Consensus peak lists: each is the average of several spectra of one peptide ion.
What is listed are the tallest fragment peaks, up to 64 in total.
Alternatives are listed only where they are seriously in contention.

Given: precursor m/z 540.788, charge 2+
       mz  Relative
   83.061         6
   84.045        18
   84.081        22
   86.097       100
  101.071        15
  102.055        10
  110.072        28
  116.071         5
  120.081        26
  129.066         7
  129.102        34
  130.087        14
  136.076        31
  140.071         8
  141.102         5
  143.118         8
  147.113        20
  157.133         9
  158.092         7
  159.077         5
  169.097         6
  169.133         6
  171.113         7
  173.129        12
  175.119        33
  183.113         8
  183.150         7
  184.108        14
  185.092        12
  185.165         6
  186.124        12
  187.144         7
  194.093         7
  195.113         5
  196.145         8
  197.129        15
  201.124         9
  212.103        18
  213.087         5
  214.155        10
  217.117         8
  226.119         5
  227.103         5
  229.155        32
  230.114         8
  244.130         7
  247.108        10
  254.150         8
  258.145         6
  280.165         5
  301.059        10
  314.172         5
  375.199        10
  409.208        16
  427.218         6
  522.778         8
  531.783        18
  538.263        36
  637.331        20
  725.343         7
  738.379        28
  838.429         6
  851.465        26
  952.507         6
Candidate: QTLTVYAER
Probability: 99%
Other candidates: none
Formula: C47H77N13O16 | Monoisotopic mass: 1079.5611 Da | Order not fixed by the main ion series: A7-E8
Assignments: 175.119 is y1 | 375.199 is y3 | 538.263 is y4 | 637.331 is y5 | 738.379 is y6 | 851.465 is y7 | 952.507 is y8 | 230.114 is b2 | 158.092 is y1-NH3 | 212.103 is b2-H2O | 213.087 is b2-NH3 | 427.218 is b4-NH3 | 101.071 is a1 | 531.783 is precursor-H2O^2 | 173.129 is internal TV-CO | 183.113 is internal TV-H2O | 201.124 is internal TV | 84.045 is imm(E-H2O) | 86.097 is imm(L/I) | 102.055 is imm(E) | 136.076 is imm(Y)

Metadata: Sampled organism(s): Escherichia coli. MS2 fragmentation method: HCD.